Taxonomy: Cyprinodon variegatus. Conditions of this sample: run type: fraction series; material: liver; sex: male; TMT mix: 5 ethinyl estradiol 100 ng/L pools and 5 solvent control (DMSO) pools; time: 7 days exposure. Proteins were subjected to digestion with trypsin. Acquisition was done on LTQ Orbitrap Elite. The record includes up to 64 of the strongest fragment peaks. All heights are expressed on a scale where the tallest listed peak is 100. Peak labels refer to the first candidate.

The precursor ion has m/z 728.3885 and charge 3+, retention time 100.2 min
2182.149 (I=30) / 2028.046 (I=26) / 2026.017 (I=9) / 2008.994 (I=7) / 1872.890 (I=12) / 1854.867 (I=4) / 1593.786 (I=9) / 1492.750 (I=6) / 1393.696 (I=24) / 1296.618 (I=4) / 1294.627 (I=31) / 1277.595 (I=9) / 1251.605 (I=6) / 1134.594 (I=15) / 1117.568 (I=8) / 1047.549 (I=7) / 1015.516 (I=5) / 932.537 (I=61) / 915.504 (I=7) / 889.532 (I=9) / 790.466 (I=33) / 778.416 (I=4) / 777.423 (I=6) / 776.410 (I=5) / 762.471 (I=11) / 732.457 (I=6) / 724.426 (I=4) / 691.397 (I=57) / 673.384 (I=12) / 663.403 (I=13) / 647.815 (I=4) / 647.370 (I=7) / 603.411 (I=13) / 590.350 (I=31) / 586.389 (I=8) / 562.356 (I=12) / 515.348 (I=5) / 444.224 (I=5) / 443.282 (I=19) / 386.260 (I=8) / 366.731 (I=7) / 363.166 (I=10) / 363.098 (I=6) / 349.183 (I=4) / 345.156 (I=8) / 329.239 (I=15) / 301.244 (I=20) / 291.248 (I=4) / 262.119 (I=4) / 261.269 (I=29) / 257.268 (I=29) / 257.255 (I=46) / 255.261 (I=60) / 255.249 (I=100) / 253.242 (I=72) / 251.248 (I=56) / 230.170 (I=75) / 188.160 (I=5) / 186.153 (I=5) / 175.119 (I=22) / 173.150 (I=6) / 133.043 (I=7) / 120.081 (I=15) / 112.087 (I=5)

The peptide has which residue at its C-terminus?
Arginine (R)

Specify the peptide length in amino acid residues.
Residue count: 16.

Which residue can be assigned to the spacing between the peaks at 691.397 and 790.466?
The spacing comes out at 99.069. That corresponds to valine (V), residue mass 99.068.

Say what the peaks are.
| m/z | ion |
|---|---|
| 230.170 | tag ion |
| 932.537 | y6 |
| 691.397 | b5 |
| 790.466 | b6 |
| 1294.627 | y9 |
| 590.350 | b4 |
| 1393.696 | y10 |
| 175.119 | y1 |
| 301.244 | a1 |
| 443.282 | b3 |
| 120.081 | imm(F) |
| 329.239 | b1 |
| 1134.594 | y8 |
| 663.403 | a5 |
| 603.411 | y3 |
| 562.356 | a4 |
| 673.384 | b5-H2O |
| 762.471 | a6 |
| 363.166 | int. GGFT |
| 1277.595 | y9-NH3 |
| 889.532 | b7 |
| 1117.568 | y8-NH3 |
| 586.389 | y3-NH3 |
| 386.260 | b2 |
| 915.504 | y6-NH3 |
| 133.043 | imm(C(cam)) |
| 366.731 | y4²⁺ |
| 363.098 | int. C[Carbamidomethyl]SD |
| 1492.750 | y11 |
| 732.457 | y4 |
| 112.087 | imm(R-NH3) |
| 515.348 | y2-NH3 |
| 262.119 | int. GGF |
| 647.815 | y9²⁺ |

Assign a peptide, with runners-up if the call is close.
[TMT6plex]-VGGFTVVC[Carbamidomethyl]SDAEEAK[TMT6plex]R (confidence 99%)